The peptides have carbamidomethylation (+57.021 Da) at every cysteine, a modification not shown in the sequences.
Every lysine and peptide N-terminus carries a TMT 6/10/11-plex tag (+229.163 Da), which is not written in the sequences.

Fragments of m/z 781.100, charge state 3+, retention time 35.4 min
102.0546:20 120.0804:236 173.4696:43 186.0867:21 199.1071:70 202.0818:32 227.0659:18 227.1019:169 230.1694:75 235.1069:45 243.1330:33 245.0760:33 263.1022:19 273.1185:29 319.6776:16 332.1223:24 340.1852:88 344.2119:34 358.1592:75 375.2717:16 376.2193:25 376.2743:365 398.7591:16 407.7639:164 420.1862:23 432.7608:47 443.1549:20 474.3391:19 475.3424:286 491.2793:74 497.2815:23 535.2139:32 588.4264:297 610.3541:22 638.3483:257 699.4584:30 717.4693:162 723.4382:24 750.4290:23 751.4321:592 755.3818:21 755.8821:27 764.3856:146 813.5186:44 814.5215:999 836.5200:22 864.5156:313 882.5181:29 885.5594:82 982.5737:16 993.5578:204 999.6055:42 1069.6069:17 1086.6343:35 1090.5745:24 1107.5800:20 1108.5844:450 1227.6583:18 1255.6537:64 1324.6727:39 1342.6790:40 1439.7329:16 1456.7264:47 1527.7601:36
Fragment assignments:
376.27 → y1
475.34 → y2
588.43 → y3
717.47 → y4
814.52 → y5
407.76 → y5 2+
885.56 → y6
999.61 → y7
1086.63 → y8
344.21 → b1
491.28 → b2
638.35 → b3
751.43 → b4
864.52 → b5
993.56 → b6
1108.58 → b7
1255.65 → b8
1342.68 → b9
1456.73 → b10
1527.76 → b11
699.46 → y4-H2O
398.76 → y5-H2O 2+
982.57 → y7-NH3
1069.61 → y8-NH3
1090.57 → b7-H2O
1324.67 → b9-H2O
610.35 → a3
723.44 → a4
836.52 → a5
1227.66 → a8
186.09 → internal NA
199.11 → internal PE-CO
202.08 → internal SN
227.07 → internal ED-H2O
227.10 → internal PE
235.11 → internal FS
243.13 → internal LE
245.08 → internal ED
263.10 → internal DF
273.12 → internal SNA
340.19 → internal PEL
358.16 → internal LED
420.19 → internal FSNA
102.05 → immonium E
120.08 → immonium F
230.17 → intact tag
Peptide: NFFLLEDFSNAPELVK (confidence 99%)
Elemental formula: C105[13C]8H171N21[15N]2O30
Calculated monoisotopic mass: 2340.2771 Da
Backbone bonds with an ion: 15 of 15
Protein: Ubiquitin thiolesterase-like protein (CTHT_0065550, G0SG97)
Residues whose order the peaks leave open: none

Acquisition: In terms of species, the sample is from Thermochaetoides thermophila. Sample conditions: strain: CGMCC 3.17990; material: mycelium; medium: CCM medium; time: 3 days growth; temperature: 30, 50 and 55 °C mixed in one TMT set; fraction: 7. Peptides were generated by digestion with trypsin. The mass spectrometer used was Q Exactive Plus, with HCD as the fragmentation method.